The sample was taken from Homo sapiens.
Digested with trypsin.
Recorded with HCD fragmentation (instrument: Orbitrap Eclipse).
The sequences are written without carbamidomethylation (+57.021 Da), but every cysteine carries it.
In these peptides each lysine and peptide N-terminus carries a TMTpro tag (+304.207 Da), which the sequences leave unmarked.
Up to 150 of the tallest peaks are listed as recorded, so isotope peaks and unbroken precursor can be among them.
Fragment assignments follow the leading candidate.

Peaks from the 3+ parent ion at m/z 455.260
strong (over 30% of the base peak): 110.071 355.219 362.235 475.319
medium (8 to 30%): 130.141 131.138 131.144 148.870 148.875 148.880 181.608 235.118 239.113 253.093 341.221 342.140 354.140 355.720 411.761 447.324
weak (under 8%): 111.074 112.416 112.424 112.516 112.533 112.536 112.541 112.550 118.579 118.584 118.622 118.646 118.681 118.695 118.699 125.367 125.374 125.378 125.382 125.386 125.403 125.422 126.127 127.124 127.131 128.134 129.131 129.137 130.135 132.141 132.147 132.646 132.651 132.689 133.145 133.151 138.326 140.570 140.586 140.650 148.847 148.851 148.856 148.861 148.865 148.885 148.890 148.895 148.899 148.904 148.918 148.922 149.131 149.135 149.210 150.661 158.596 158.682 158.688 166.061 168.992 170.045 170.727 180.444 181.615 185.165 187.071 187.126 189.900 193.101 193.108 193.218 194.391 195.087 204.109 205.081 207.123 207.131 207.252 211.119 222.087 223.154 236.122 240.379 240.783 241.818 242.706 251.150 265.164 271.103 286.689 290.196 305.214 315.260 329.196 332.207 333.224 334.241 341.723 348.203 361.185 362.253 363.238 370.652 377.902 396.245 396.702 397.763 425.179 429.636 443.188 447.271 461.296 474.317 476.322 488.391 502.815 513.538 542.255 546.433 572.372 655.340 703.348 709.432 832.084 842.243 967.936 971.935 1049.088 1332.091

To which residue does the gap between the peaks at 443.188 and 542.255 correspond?
The step is 99.067; valine (V) has residue mass 99.068 and matches it.

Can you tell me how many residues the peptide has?
A total of 10 residues.

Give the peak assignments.
imm(H) 110.071
imm(H) isotope 111.074
reporter ion 126.127
reporter ion 127.124
reporter ion 127.131
reporter ion 128.134
reporter ion 129.131
reporter ion 129.137
reporter ion 130.135
reporter ion 130.141
reporter ion 131.138
reporter ion 131.144
reporter ion 132.141
reporter ion 132.147
reporter ion 133.145
reporter ion 133.151
y2-H2O 187.071
y2 205.081
int. PH-CO 207.123
int. TH-CO 211.119
int. HL-CO 223.154
int. PH 235.118
int. PH isotope 236.122
int. TH 239.113
int. HL 251.150
int. HD 253.093
cleaved tag 305.214
a1 334.241
y3 342.140
int. IPH 348.203
int. THD 354.140
b4++ 355.219
b4++ isotope 355.720
b1 362.235
b1 isotope 363.238
y7++ 396.702
b5++ 411.761
y4-H2O 425.179
y4 443.188
int. PHLV 447.271
a2 447.324
b6++ 461.296
b2 475.319
b2 isotope 476.322
b7-H2O++ 502.815
y5 542.255
b3 572.372
y6 655.340
b4 709.432

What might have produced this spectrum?
GIPHLVTHDA
Confidence: 0.99

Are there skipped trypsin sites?
The peptide contains none.

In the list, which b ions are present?
b1, b2, b3, b4, b5 and b6.

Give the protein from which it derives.
Small ribosomal subunit protein eS4, X isoform (RPS4X, P62701), residues 135 to 144 (other genes whose proteins hold it: 2).

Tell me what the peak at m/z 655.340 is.
You are looking at y6 at m/z 655.340, which corresponds to the last 6 residues (LVTHDA), charge 1+.